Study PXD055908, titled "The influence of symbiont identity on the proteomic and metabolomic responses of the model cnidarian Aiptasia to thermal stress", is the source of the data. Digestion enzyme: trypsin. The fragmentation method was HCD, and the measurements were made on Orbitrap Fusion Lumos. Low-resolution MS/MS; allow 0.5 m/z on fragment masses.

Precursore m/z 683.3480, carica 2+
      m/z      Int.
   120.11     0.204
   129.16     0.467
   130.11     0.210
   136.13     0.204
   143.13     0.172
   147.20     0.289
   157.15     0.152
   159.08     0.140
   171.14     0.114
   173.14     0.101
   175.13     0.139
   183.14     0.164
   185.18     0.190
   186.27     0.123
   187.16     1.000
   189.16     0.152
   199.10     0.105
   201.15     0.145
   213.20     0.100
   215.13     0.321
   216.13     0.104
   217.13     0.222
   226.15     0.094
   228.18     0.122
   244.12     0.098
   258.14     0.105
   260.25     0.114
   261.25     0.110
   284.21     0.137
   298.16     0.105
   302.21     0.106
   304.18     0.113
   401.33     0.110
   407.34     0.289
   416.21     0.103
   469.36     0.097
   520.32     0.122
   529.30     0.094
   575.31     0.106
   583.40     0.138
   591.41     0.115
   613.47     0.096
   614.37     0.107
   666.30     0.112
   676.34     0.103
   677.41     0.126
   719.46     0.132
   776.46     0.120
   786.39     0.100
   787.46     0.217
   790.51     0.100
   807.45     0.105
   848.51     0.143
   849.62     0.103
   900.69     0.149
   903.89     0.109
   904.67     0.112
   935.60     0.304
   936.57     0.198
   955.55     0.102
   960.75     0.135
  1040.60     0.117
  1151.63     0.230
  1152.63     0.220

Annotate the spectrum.
147.20 -> y1 +K; 260.25 -> y2 +I; 407.34 -> y3 +F; 520.32 -> y4 +I; 591.41 -> y5 +A; 719.46 -> y6 +Q; 848.51 -> y7 +E; 935.60 -> y8 +S; 1151.63 -> y10 +SE; 215.13 -> b2 +DV; 302.21 -> b3 +S; 129.16 -> y1-H2O; 284.21 -> b3-H2O; 187.16 -> a2; 120.11 -> F immonium; 936.57 -> y8 iso1

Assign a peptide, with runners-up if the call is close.
1. DVSESEQAIFIK (99%)

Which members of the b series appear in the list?
b2 and b3.

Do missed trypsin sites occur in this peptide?
None were missed.

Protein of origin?
Serine protease K12H4.7 (A0A913XFG2), residues 446 to 457.